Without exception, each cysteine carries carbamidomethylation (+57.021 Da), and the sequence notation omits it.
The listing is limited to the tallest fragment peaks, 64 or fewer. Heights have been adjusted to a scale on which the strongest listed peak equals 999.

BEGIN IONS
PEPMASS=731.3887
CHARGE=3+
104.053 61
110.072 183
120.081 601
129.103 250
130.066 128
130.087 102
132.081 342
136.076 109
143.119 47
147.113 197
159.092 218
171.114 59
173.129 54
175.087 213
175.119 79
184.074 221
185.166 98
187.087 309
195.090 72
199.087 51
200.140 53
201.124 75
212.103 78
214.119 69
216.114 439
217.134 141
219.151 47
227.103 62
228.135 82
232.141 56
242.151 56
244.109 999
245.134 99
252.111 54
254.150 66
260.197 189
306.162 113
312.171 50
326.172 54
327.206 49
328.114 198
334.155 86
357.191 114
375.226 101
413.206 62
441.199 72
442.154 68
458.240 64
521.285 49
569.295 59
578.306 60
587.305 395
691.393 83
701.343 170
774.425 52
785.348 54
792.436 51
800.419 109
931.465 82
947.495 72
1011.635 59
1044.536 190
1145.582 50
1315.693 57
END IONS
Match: GWIVNLGHGITPFVNPDDLK
Probability correct: 99%
Competing matches: none in contention
Modified residues: none
Chemical formula: C102H154N26O28
Precursor error: +0.8 ppm
Explained intensity: 63%
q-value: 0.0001
Protein match: Uroporphyrinogen decarboxylase (NCU02771, Q7SE23)
Residues the ladder does not order: G1-W2, V4-H8, G9-I10, P16-D17
Ion assignments: b2 = 244.109, imm(F) = 120.081, a2 = 216.114, y5 = 587.305, y1-H2O = 129.103, imm(W) = 159.092, int(PDD) = 328.114, y1 = 147.113, y9 = 1044.536, y2 = 260.197, imm(H) = 110.072, y6 = 701.343, b3 = 357.191, y7 = 800.419, y1-NH3 = 130.087, y3 = 375.226, int(NL) = 228.135, int(NP) = 212.103, y8 = 947.495, int(GH) = 195.090, int(PDDL) = 441.199, int(VN) = 214.119, int(PFVN) = 458.240, int(LG) = 171.114, y5-H2O = 569.295, y12 = 1315.693, int(GHG) = 252.111, int(NL-CO) = 200.140, y10 = 1145.582, int(IVN) = 327.206, int(LG-CO) = 143.119

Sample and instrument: The sample under study is from Neurospora crassa. The sample: strain: FGSC 2489; genotype: wild type; medium: Vogel's salts, pre-grown on 2% sucrose; treatment: D-xylose; dose: 2 mM; time: 2 minute. Enzymatic digestion was performed using trypsin. Acquisition instrument: Q Exactive.